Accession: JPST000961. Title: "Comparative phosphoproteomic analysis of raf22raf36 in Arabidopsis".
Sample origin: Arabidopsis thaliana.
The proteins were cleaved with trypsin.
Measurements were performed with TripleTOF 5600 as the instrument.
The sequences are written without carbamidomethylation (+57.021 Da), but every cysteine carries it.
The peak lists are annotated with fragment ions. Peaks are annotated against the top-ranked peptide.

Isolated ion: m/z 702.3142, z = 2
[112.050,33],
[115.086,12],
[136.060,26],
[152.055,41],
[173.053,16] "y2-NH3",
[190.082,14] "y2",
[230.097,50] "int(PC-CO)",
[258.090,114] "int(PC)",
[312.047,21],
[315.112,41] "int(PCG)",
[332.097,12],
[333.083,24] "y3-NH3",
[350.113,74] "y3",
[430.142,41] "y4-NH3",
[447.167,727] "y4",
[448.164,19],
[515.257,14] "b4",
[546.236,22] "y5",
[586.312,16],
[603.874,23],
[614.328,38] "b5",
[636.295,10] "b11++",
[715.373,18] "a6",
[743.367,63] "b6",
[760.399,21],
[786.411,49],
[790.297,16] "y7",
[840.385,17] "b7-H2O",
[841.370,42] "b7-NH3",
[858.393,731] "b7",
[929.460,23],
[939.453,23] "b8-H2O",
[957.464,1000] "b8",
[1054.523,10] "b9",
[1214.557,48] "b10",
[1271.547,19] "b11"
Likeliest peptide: RQETVEDVPCGN
ID confidence: firm, 99%
Alternative assignments: none close
Theoretical neutral mass: 1402.6147 Da; Precursor error: -0.6 ppm; Cleavages seen: 8 of 11; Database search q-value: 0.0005; From protein: Elongation factor 2 (LOS1, Q9ASR1); Position in protein: 439-450; Species: Arabidopsis thaliana; Observed mass: 1402.614 Da; Order not fixed by the main ion series: R1-T4